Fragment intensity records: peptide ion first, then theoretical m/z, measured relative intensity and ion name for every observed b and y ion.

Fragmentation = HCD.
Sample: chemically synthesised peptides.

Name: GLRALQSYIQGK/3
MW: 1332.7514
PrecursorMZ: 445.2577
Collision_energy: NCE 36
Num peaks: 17
147.113 23 y1
164.111 4 b3(2+)
171.113 8 b2
199.629 1 b4(2+)
204.134 95 y2
256.171 8 b5(2+)
327.214 71 b3
332.193 88 y3
398.251 67 b4
445.277 100 y4
511.335 95 b5
608.340 28 y5
639.394 42 b6
695.372 47 y6
726.426 23 b7
823.431 1 y7
889.489 6 b8

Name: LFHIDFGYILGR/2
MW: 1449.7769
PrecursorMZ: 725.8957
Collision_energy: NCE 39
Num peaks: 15
175.119 22 y1
232.140 8 y2
261.160 2 b2
345.224 8 y3
398.219 62 b3
458.309 6 y4
595.819 9 y10(2+)
621.372 4 y5
626.330 2 b5
678.393 23 y6
825.462 93 y7
940.489 100 y8
993.483 1 b8
1053.573 64 y9
1190.632 12 y10

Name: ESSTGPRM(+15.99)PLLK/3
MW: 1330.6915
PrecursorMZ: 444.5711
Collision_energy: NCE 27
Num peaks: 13
147.113 10 y1
217.082 2 b2
235.670 1 y4(2+)
260.197 6 y2
373.281 1 y3
387.239 1 y6(2+)
435.765 25 y7(2+)
464.276 100 y8(2+)
470.334 8 y4
514.800 48 y9(2+)
558.316 64 y10(2+)
601.832 19 y11(2+)
617.369 1 y5